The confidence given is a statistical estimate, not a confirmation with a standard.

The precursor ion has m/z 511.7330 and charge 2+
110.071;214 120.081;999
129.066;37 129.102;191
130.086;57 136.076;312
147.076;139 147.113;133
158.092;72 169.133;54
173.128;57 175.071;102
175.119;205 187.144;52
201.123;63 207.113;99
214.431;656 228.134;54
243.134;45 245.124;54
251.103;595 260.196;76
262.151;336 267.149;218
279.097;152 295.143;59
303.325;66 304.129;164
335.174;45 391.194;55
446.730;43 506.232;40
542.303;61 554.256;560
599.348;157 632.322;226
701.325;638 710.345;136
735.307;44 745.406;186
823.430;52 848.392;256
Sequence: SSFFYESR (confidence 0.99)
Modified residues: none; Elemental formula: C47H63N11O15; Error: +0.9 ppm; Explained intensity: 54%; Cleavages seen: 6 of 7; Neutral mass: 1021.451 Da; Order taken from the database: none
Matched peaks:
m/z 120.081: imm. F
m/z 701.325: y5
m/z 554.256: y4
m/z 262.151: y2
m/z 136.076: imm. Y
m/z 848.392: y6
m/z 267.149: FF-CO internal
m/z 175.119: y1
m/z 304.129: b3-H2O
m/z 147.076: a2
m/z 175.071: b2
m/z 158.092: y1-NH3
m/z 295.143: FF internal
m/z 391.194: y3
m/z 245.124: y2-NH3

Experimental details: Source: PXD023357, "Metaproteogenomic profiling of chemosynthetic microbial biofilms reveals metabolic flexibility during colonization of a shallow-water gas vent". Sample conditions: organism: microbial mat metagenome (Epsilon- and Gammaproteobacteria); material: filamentous microbial biofilm; setting: shallow-water marine gas vent, about 3 m depth; extract: total protein, Laemmli buffer and urea, in-gel trypsin digest; method: label-free nanoLC-MS/MS, C18, Q Exactive HF, data-dependent acquisition. The proteins underwent trypsin digestion.